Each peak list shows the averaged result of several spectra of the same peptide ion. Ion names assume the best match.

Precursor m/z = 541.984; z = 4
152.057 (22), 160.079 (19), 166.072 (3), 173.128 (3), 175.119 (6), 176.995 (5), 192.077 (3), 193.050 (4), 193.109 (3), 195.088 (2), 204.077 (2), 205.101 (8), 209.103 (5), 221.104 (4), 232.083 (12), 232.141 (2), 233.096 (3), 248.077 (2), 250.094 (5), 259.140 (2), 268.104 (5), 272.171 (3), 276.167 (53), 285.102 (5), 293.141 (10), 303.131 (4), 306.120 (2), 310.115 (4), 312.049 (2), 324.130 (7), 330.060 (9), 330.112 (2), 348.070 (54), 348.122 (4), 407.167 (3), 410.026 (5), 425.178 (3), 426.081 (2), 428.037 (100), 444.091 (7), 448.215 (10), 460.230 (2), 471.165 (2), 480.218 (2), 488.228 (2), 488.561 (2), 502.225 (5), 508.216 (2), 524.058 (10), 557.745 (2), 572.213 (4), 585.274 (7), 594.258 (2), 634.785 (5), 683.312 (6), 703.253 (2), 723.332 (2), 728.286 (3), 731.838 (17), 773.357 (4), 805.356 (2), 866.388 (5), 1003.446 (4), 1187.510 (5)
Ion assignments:
y1 175.12
y2 276.17
y4 448.22
y5 585.27
y5(2+) 293.14
y8 866.39
y9 1003.45
y9(2+) 502.23
y11(2+) 634.79
y12(2+) 683.31
y13(2+) 731.84
y13(3+) 488.23
y14(2+) 805.36
b2 233.10
b3 348.12
b6 703.25
y2-NH3 259.14
y10-NH3(2+) 557.75
y13-NH3(2+) 723.33
y14-CH4SO(2+) 773.36
b3-H2O 330.11
a2 205.10
int(HGD) 310.12
int(DAH) 324.13
int(TDAH) 425.18
int(PPHQ) 460.23
int(DAHM[Oxidation]) 471.17
y13(3+) M+1 488.56
First choice: MTDAHM[Oxidation]PPHQHGSHHGDTR (98%)
Formula: C87H129N33O29S2
Source protein: N-methyl-L-tryptophan oxidase (solA, P40874)
Protein positions: 30-48

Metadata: The sample derives from Escherichia coli. Peptides were fragmented with HCD.